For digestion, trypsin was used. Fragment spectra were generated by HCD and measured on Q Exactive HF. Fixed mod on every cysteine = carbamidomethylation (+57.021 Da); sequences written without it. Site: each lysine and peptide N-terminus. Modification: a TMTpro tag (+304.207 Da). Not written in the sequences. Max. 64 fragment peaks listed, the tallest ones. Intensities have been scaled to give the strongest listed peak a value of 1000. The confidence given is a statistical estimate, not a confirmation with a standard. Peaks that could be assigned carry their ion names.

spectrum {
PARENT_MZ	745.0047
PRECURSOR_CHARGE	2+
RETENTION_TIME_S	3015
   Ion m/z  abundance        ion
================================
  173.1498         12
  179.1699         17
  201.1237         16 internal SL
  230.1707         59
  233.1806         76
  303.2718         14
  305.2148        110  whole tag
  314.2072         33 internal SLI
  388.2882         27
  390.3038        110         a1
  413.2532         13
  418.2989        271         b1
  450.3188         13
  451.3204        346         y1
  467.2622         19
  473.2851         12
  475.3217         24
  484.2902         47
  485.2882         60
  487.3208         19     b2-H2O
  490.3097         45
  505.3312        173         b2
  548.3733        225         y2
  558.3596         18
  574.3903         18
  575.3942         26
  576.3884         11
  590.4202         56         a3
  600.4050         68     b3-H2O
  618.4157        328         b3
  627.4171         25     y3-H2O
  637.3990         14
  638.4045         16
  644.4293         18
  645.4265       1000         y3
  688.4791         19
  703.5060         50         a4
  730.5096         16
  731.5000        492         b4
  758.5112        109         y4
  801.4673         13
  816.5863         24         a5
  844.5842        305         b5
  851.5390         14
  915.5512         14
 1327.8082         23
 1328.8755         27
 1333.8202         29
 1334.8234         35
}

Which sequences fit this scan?
ISLIIPPK
Probability correct: 99%

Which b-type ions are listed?
b1, b2, b3, b4 and b5.

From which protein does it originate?
Eukaryotic peptide chain release factor subunit 1 (ETF1, P62495), residues 35 to 42.

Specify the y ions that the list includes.
y1, y2, y3 and y4.

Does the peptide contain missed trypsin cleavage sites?
Missed cleavages: none.